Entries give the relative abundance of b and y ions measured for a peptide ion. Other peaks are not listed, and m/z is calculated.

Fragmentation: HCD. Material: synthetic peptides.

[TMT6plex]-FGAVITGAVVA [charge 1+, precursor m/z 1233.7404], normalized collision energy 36
[
mz 189.1234 i 20 ion y2
mz 377.2386 i 170 ion b1
mz 434.2601 i 230 ion b2
mz 505.2972 i 999 ion b3
mz 604.3656 i 969 ion b4
mz 717.4497 i 390 ion b5
mz 800.4876 i 30 ion y9
mz 818.4974 i 170 ion b6
mz 857.5091 i 80 ion y10
mz 875.5188 i 280 ion b7
mz 946.5559 i 320 ion b8
mz 1045.6244 i 120 ion b9
mz 1144.6927 i 30 ion b10
]

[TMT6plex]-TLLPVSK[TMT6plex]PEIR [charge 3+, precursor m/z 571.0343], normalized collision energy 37
[
mz 175.1190 i 421 ion y1
mz 288.2030 i 999 ion y2
mz 331.2179 i 210 ion b1
mz 444.3019 i 473 ion b2
mz 479.7978 i 53 ion y6++
mz 514.2984 i 210 ion y4
mz 557.3860 i 841 ion b3
mz 577.8584 i 631 ion y8++
mz 599.4022 i 473 ion b7++
mz 634.4004 i 210 ion y9++
mz 690.9424 i 158 ion y10++
mz 712.4499 i 841 ion b9++
mz 753.5072 i 53 ion b5
mz 768.9919 i 158 ion b10++
mz 958.5883 i 105 ion y6
mz 1154.7095 i 368 ion y8
]

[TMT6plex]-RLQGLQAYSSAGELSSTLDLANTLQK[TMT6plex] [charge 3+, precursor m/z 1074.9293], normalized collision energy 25
[
mz 376.2757 i 400 ion y1
mz 504.3343 i 333 ion y2
mz 617.4184 i 200 ion y3
mz 718.4661 i 200 ion y4
mz 795.9255 i 266 ion b13++
mz 832.5090 i 466 ion y5
mz 852.4675 i 400 ion b14++
mz 895.9836 i 266 ion b15++
mz 903.5461 i 400 ion y6
mz 939.4996 i 200 ion b16++
mz 990.0234 i 333 ion b17++
mz 996.6152 i 67 ion b7
mz 1016.6302 i 333 ion y7
mz 1046.5654 i 533 ion b18++
mz 1104.0789 i 999 ion b19++
mz 1131.6571 i 400 ion y8
mz 1159.6785 i 67 ion b8
mz 1160.6210 i 799 ion b20++
mz 1196.1395 i 733 ion b21++
mz 1244.7412 i 200 ion y9
mz 1253.1610 i 266 ion b22++
mz 1303.6848 i 200 ion b23++
mz 1345.7888 i 133 ion y10
mz 1360.2268 i 266 ion b24++
mz 1424.2561 i 200 ion b25++
mz 1432.8209 i 133 ion y11
mz 1519.8529 i 67 ion y12
]

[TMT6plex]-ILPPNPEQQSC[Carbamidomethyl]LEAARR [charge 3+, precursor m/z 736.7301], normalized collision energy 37
[
mz 175.1190 i 290 ion y1
mz 237.1508 i 40 ion y4++
mz 331.2201 i 20 ion y2
mz 343.2543 i 589 ion b1
mz 456.3383 i 999 ion b2
mz 473.2943 i 40 ion y4
mz 481.7455 i 10 ion y8++
mz 553.3911 i 40 ion b3
mz 602.3369 i 10 ion y5
mz 609.8040 i 20 ion y10++
mz 715.4210 i 20 ion y6
mz 722.8517 i 50 ion y12++
mz 764.4868 i 210 ion b5
mz 828.3995 i 30 ion y14++
mz 875.4516 i 10 ion y7
mz 876.9260 i 50 ion y15++
mz 933.4680 i 10 ion y16++
mz 962.4836 i 20 ion y8
mz 990.5822 i 10 ion b7
mz 1090.5422 i 10 ion y9
mz 1218.6008 i 10 ion y10
mz 1444.6962 i 10 ion y12
]

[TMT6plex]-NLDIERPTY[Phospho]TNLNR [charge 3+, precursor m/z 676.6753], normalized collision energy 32
[
mz 175.1190 i 390 ion y1
mz 289.1619 i 120 ion y2
mz 344.2131 i 110 ion b1
mz 402.2459 i 70 ion y3
mz 457.2972 i 70 ion b2
mz 485.7796 i 869 ion b6++
mz 516.2889 i 40 ion y4
mz 529.7369 i 320 ion y8++
mz 534.3060 i 10 ion b7++
mz 572.3242 i 999 ion b3
mz 584.8298 i 50 ion b8++
mz 607.7875 i 190 ion y9++
mz 617.3365 i 60 ion y5
mz 672.3088 i 40 ion y10++
mz 685.4082 i 170 ion b4
mz 706.3447 i 60 ion b9++
mz 728.8508 i 989 ion y11++
mz 756.8685 i 50 ion b10++
mz 786.3643 i 30 ion y12++
mz 813.8900 i 260 ion b11++
mz 842.9064 i 50 ion y13++
mz 860.3662 i 40 ion y6
mz 870.4320 i 90 ion b12++
mz 927.4534 i 270 ion b13++
mz 961.4139 i 30 ion y7
mz 1058.4667 i 330 ion y8
]